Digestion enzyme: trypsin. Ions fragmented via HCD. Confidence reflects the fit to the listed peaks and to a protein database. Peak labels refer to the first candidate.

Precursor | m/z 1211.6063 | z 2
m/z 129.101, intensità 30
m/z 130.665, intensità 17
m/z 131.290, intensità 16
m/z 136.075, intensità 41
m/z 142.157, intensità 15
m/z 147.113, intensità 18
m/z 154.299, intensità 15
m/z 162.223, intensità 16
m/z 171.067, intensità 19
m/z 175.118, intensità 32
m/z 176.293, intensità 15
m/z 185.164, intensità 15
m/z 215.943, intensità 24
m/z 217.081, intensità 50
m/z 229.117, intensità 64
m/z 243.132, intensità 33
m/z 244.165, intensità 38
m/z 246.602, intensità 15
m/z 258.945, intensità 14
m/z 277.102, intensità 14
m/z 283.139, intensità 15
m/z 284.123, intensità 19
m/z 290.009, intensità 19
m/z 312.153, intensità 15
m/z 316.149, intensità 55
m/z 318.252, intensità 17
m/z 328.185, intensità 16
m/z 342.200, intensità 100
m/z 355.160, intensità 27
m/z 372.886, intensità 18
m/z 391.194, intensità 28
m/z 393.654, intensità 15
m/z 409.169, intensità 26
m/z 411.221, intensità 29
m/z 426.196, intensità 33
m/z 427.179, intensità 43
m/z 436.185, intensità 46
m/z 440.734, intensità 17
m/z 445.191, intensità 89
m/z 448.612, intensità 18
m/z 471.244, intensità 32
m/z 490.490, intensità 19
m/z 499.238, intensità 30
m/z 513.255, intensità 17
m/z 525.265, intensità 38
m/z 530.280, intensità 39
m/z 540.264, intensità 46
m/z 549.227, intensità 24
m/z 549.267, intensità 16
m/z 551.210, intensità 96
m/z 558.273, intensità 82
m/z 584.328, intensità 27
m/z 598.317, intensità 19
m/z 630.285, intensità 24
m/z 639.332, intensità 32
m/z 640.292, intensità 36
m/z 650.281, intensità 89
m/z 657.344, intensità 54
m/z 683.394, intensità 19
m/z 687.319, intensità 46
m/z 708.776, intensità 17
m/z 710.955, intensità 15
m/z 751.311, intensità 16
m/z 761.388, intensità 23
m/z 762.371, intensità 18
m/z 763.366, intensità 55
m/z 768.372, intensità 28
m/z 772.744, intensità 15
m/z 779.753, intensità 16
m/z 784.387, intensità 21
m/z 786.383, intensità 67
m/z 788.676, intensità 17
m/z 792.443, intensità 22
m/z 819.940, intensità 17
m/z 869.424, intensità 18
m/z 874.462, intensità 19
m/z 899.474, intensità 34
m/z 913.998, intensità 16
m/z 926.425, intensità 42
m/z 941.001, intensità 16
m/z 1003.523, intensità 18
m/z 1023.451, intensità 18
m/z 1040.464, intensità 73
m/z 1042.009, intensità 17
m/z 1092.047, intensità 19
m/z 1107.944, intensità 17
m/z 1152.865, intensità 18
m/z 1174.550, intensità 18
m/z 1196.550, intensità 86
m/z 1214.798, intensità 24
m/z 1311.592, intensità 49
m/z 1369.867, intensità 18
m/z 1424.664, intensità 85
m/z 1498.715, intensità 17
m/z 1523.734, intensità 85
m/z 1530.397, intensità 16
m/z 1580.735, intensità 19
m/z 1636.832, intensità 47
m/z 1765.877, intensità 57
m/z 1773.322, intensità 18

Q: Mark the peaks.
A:
147.113  y(1)
436.185  y(3)
551.210  y(4)
650.281  y(5)
763.366  y(6)
926.425  y(7)
1040.464  y(8)
1196.550  y(10)
1311.592  y(11)
1424.664  y(12)
1523.734  y(13)
762.371  y(13)^2
1636.832  y(14)
1765.877  y(15)
217.081  b(2)
316.149  b(3)
445.191  b(4)
558.273  b(5)
657.344  b(6)
786.383  b(7)
899.474  b(8)
129.101  y(1)-18
1023.451  y(8)-17
427.179  b(4)-18
540.264  b(5)-18
639.332  b(6)-18
768.372  b(7)-18
530.280  a(5)
229.117  EV internal
243.132  EL internal
328.185  VID internal
342.200  VEL internal
391.194  NYL internal
471.244  EVEL internal
136.075  imm Y

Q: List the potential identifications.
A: SEVELVQ[Deamidated]IVIDGVNYLVDC[Carbamidomethyl]EK - confident, 99%

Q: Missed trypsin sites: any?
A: The peptide contains none.

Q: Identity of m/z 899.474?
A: That peak, m/z 899.474, is b(8): the first 8 residues (SEVELVQI), charge 1+.

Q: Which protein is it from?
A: Creatine kinase S-type, mitochondrial (CKMT2, P17540), residues 379 to 399.

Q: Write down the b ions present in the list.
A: b2, b3, b4, b5, b6, b7 and b8.